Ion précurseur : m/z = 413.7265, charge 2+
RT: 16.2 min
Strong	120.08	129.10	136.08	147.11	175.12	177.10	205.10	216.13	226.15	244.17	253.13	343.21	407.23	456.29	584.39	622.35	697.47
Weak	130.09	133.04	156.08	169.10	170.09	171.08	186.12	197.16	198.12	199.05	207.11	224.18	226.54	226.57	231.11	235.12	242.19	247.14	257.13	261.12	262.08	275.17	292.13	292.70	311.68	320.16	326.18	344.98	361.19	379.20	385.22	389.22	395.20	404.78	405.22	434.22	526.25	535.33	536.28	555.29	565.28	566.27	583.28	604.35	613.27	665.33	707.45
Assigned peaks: 147.11 (y1 +K), 244.17 (y2 +P), 407.23 (y3 +Y), 535.33 (y4 +K), 622.35 (y5 +S), 311.68 (y5^2+), 385.22 (y6^2+ +F), 205.10 (b2 +GF), 292.13 (b3 +S), 583.28 (b5 +KY), 129.10 (y1-18), 130.09 (y1-17), 226.15 (y2-18), 604.35 (y5-18), 565.28 (b5-18), 177.10 (a2), 555.29 (a5), 405.22 (prec-17^2+), 198.12 (int(SK-18)), 216.13 (int(SK)), 261.12 (int(YP)), 361.19 (int(SKY-18)), 379.20 (int(SKY)), 120.08 (F immonium), 136.08 (Y immonium)
First choice: GFSKYPK, 99%
Matched intensity: 69%
Backbone bonds with an ion: 6 of 6
Protein's organism: Fervidobacterium changbaicum

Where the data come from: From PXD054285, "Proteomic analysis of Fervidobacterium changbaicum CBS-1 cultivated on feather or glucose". Species sampled: Fervidobacterium changbaicum. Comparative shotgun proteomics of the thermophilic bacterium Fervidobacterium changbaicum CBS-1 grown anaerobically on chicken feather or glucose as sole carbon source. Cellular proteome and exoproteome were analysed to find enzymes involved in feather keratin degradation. The sample: strain: CBS-1; genome: CP026721. Protease for the digest: trypsin. What were the spectra measured on? Orbitrap Exploris 480.